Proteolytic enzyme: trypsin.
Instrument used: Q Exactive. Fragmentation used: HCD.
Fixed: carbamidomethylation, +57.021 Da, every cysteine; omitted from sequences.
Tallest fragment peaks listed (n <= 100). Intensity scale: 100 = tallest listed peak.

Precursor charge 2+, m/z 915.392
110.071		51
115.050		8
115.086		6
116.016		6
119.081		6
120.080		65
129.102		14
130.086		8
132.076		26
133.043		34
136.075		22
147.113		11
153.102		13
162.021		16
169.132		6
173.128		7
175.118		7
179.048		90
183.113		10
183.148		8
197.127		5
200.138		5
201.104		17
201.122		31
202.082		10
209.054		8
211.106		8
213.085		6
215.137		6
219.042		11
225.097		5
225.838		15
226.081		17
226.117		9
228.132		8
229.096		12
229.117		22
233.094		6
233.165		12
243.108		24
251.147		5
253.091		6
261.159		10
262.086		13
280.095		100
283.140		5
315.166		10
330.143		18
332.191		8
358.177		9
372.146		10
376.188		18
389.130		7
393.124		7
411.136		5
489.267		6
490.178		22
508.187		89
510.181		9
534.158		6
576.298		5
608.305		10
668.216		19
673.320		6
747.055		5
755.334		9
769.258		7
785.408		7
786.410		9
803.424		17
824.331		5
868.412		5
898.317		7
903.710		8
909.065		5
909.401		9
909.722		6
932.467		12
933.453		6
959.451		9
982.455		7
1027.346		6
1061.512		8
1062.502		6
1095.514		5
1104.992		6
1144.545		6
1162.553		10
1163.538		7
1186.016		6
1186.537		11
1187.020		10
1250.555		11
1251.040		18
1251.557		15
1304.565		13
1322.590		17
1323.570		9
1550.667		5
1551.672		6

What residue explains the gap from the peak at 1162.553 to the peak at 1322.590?
Gap: 160.037 | Match: cysteine (C) with carbamidomethylation | Residue mass: 160.031

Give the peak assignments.
120.08  immonium F
133.04  immonium C(cam)
179.05  y_1
200.14  NL-CO internal
201.12  a_2
202.08  SN internal
211.11  b_2-H2O
228.13  NL internal
229.12  b_2
233.09  MT internal
233.17  FL-CO internal
261.16  FL internal
262.09  y_2-H2O
280.10  y_2
315.17  LSN internal
358.18  b_3-H2O
376.19  b_3
389.13  CPM internal
393.12  y_3-H2O
411.14  y_3
489.27  b_4
490.18  y_4-H2O
508.19  y_4
576.30  b_5
668.22  y_5
673.32  b_6-NH3
769.26  y_6
785.41  b_7-H2O
786.41  b_7-NH3
803.42  b_7
898.32  y_7
932.47  b_8
1027.35  y_8
1061.51  b_9
1144.55  b_10-H2O
1162.55  b_10
1304.57  b_11-H2O
1322.59  b_11
1550.67  b_13
1551.67  b_13+i

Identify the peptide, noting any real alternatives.
EVFLSNLEETCPMTC
Confidence: probable, 90%